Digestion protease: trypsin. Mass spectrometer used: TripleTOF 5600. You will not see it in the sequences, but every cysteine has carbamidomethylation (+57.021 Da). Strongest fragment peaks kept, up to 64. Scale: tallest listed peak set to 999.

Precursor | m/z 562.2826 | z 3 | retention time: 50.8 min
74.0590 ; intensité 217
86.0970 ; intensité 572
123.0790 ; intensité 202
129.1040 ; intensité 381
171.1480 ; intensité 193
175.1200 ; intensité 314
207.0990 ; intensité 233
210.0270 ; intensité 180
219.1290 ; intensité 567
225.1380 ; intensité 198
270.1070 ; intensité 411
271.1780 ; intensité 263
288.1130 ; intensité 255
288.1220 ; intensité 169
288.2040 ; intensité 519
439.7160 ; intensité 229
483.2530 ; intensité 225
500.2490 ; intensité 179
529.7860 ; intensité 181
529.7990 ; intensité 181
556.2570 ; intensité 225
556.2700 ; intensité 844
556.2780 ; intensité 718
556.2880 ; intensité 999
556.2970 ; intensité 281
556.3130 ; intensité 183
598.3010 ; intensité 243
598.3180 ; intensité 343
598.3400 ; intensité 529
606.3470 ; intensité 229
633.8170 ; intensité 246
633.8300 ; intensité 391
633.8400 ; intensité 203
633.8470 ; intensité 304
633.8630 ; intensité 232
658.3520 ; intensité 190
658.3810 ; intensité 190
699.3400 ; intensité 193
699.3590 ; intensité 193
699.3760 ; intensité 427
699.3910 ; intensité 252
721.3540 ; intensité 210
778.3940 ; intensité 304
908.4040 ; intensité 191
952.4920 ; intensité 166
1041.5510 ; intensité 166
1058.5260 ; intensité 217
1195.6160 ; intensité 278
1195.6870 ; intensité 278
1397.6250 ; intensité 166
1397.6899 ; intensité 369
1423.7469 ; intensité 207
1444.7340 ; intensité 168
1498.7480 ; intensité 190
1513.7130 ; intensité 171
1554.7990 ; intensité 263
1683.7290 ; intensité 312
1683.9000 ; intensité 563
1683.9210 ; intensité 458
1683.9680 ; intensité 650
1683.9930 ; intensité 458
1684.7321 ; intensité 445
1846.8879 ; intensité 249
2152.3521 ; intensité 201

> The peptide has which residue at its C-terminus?
Arginine, R.

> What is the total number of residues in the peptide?
The peptide has 15 residues.

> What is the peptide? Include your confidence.
EGTMAHLRMPSGEIR 0.99

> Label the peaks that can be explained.
175.12 = y1 +R; 288.20 = y2 +I; 658.35 = y6; 529.79 = y9(2+) +LRM; 1195.62 = y10 +H; 598.32 = y10(2+); 633.84 = y11(2+) +A; 1397.69 = y12 +M; 699.36 = y12(2+); 1498.75 = y13 +T; 778.39 = y14(2+) +G; 288.12 = b3 +EGT; 1397.63 = b13; 271.18 = y2-NH3; 1041.55 = y9-NH3; 270.11 = b3-H2O; 439.72 = b8-H2O(2+); 556.28 = p-H2O(3+); 74.06 = imm. T; 86.10 = imm. L/I